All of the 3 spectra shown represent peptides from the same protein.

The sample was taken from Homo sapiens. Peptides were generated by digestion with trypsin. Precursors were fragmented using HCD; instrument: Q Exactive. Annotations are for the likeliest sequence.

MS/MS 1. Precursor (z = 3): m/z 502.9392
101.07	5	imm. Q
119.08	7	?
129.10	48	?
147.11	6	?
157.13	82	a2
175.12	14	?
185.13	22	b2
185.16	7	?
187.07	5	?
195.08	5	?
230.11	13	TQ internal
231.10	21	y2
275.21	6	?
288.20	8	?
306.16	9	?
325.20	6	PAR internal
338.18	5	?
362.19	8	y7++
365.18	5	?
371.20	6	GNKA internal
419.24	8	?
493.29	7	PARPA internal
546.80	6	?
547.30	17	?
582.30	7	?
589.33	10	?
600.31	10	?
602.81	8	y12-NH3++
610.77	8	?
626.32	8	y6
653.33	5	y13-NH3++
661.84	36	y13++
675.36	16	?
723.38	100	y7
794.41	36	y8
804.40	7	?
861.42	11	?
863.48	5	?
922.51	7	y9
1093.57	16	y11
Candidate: AITQGNKAPARPAPD
Estimated confidence: 0.99
Not ruled out: none close

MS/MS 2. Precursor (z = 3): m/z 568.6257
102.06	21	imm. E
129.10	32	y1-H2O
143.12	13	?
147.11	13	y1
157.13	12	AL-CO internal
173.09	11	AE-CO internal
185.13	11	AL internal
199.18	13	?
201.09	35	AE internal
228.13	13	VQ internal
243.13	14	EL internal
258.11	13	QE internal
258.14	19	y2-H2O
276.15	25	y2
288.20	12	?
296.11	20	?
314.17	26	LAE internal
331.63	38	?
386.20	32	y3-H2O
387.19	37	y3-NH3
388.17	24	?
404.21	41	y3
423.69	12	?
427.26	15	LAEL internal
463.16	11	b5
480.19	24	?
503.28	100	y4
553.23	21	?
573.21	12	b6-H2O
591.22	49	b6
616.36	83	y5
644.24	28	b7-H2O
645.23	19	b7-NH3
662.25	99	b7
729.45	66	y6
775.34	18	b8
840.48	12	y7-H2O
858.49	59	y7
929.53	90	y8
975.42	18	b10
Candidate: C(+57.02)TSGGQALAELIVQEK
Estimated confidence: 0.99
Not ruled out: none close

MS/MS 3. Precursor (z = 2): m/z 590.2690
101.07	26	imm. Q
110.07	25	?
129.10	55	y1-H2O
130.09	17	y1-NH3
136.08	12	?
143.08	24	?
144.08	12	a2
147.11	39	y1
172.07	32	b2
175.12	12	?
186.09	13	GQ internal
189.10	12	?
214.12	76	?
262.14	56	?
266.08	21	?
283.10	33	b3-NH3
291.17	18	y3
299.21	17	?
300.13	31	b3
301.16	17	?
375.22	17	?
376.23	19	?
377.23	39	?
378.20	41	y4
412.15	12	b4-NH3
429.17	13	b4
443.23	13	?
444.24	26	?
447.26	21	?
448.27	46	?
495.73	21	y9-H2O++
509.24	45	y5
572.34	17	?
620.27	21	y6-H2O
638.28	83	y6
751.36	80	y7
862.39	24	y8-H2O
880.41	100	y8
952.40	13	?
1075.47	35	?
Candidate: NGQEIQ(+0.98)MSGSK
Estimated confidence: 0.99
Not ruled out: none close

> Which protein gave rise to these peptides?
Myosin-binding protein C, cardiac-type (MYBPC3, Q14896).

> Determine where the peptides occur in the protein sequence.
NGQEIQMSGSK (399-409), CTSGGQALAELIVQEK (528-543), AITQGNKAPARPAPD (686-700).

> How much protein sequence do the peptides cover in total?
3% of the protein: 42 of 1274 residues.